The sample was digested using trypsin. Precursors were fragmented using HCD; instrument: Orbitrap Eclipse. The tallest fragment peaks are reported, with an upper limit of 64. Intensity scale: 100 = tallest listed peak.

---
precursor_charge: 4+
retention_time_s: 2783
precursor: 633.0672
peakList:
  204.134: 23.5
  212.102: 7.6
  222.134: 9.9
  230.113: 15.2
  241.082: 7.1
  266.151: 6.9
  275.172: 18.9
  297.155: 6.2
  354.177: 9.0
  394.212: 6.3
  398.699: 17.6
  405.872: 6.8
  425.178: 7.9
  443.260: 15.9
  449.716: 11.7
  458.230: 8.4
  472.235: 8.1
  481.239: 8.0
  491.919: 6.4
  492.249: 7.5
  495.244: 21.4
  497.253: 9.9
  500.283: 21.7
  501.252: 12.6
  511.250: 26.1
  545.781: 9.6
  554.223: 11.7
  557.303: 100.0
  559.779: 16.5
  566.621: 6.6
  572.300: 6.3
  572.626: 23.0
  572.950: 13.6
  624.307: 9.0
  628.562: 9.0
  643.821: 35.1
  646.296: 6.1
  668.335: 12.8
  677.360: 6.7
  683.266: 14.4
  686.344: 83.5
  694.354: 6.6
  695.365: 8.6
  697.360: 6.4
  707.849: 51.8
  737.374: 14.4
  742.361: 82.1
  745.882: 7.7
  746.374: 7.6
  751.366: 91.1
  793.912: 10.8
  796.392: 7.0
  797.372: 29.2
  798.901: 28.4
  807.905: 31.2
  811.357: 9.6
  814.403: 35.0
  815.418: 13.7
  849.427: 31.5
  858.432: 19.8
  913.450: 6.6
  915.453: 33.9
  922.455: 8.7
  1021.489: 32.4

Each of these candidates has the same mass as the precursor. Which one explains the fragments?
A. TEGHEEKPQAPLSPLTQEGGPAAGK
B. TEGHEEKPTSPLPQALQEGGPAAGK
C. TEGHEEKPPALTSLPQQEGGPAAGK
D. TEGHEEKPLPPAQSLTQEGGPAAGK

D
Looking at matched b and y ions, we get 20 for A, 16 for B, 16 for C and 27 for D.

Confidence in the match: 0.99
Peak labels:
  204.134 y2
  275.172 y3
  443.260 y5
  222.134 y5 2+
  500.283 y6
  557.303 y7
  686.344 y8
  814.403 y9
  915.453 y10
  458.230 y10 2+
  425.178 b4
  554.223 b5
  683.266 b6
  811.357 b7
  1021.489 b9
  511.250 b9 2+
  559.779 b10 2+
  405.872 b11 3+
  643.821 b12 2+
  707.849 b13 2+
  472.235 b13 3+
  751.366 b14 2+
  501.252 b14 3+
  807.905 b15 2+
  858.432 b16 2+
  572.626 b16 3+
  922.455 b17 2+
  668.335 y8-H2O
  796.392 y9-H2O
  797.372 y9-NH3
  398.699 y9-H2O 2+
  449.716 y10-NH3 2+
  697.360 y15-H2O 2+
  745.882 y16-H2O 2+
  746.374 y16-NH3 2+
  742.361 b14-H2O 2+
  798.901 b15-H2O 2+
  849.427 b16-H2O 2+
  913.450 b17-H2O 2+
  628.562 parent-H2O 4+
  212.102 internal GGP
  230.113 internal TQ
  266.151 internal PPA
  297.155 internal PAQ
  481.239 internal PPAQS